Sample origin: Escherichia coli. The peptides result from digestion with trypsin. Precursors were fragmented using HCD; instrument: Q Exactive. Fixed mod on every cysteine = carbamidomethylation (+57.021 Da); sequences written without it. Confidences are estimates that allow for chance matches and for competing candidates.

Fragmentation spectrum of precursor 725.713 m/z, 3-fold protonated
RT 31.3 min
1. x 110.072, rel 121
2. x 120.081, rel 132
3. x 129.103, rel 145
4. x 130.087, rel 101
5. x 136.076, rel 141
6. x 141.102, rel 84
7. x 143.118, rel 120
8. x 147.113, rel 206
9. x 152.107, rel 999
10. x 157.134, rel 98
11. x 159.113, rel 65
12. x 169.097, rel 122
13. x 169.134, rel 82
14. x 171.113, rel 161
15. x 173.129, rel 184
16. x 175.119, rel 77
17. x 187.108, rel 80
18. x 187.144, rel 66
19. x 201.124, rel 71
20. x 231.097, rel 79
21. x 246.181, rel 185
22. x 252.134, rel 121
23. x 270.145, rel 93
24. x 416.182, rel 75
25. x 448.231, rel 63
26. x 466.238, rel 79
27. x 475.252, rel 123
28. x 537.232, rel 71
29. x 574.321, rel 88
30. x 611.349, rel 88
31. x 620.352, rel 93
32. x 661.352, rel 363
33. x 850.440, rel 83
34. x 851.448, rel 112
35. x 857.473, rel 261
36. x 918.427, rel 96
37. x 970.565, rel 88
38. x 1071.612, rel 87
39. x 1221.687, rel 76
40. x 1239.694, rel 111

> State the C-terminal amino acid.
It is lysine (K).

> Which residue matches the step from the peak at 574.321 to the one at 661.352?
The peaks are 87.031 apart, matching serine (S) with residue mass 87.032.

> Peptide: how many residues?
Residues: 20.

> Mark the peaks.
y6 at 661.352, y7 at 857.473, y1 at 147.113, y2 at 246.181, b2 at 171.113, y1-H2O at 129.103, immonium F at 120.081, y4 at 475.252, int AP at 169.097, int TAP-H2O at 252.134, a2 at 143.118, y11 at 1239.694, y1-NH3 at 130.087, b9-H2O at 918.427, y11 2+ at 620.352, int TAP at 270.145, y8 at 970.565, y5 at 574.321, y11-H2O 2+ at 611.349, y9 at 1071.612, int AP-CO at 141.102, int SV at 187.108, int TE at 231.097, y11-H2O at 1221.687, int SV-CO at 159.113

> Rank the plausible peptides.
VATEFSETAPATLK[Crotonyl]SVNDVK
Confidence in the match: 0.99

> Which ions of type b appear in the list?
b2.

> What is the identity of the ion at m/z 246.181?
m/z 246.181 = y2; the last 2 residues (VK), charge 1+.

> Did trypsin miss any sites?
Missed cleavages: none.

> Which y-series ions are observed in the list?
y1, y2, y4, y5, y6, y7, y8, y9 and y11.